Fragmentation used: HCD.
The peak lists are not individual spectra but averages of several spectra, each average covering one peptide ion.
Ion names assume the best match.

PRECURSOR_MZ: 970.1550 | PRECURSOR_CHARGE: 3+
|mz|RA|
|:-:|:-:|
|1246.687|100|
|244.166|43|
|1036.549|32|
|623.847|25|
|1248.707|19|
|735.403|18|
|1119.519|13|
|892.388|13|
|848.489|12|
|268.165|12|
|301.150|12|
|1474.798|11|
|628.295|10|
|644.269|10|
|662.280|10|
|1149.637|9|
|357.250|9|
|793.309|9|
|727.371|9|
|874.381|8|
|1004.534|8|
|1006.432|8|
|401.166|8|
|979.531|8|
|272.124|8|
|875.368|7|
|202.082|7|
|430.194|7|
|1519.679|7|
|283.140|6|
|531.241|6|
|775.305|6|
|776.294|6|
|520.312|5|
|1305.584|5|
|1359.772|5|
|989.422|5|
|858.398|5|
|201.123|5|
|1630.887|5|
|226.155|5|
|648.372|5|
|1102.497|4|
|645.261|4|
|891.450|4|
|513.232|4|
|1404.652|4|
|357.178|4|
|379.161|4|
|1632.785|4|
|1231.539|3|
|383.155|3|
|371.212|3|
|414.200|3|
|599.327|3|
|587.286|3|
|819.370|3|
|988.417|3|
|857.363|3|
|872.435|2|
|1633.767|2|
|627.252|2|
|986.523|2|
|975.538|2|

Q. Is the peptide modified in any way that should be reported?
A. Modified: yes (oxidation on M7).

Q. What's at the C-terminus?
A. K, that is, lysine.

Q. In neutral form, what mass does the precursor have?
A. Subtract 1.00728 from the m/z and multiply the result by 3: 2907.443 Da.

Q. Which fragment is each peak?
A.
mz,ion
244.166,y2
357.250,y3
520.312,y4
648.372,y5
735.403,y6
848.489,y7
979.531,y8
1036.549,y9
1149.637,y10
1246.687,y11
623.847,y11^2
1359.772,y12
1474.798,y13
1630.887,y15
202.082,b2
301.150,b3
430.194,b4
531.241,b5
662.280,b6
226.155,y2-18
283.140,b3-18
513.232,b5-18
644.269,b6-18
645.261,b6-17
858.398,b8-64
201.123,IS internal
268.165,PLG internal
272.124,GVD internal
357.178,NLE internal
379.161,SQY internal
401.166,EGVD internal
414.200,NLEG internal
599.327,PLGMIS internal

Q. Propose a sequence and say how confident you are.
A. NSVETMM(ox)LNLEGVDIPLGMISQYLPK [0.99]

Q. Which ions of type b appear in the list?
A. b2, b3, b4, b5 and b6.

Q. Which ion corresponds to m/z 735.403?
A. m/z 735.403 is y6: the last 6 residues (SQYLPK), charge 1+.

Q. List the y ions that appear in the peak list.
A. y2, y3, y4, y5, y6, y7, y8, y9, y10, y11, y12, y13 and y15.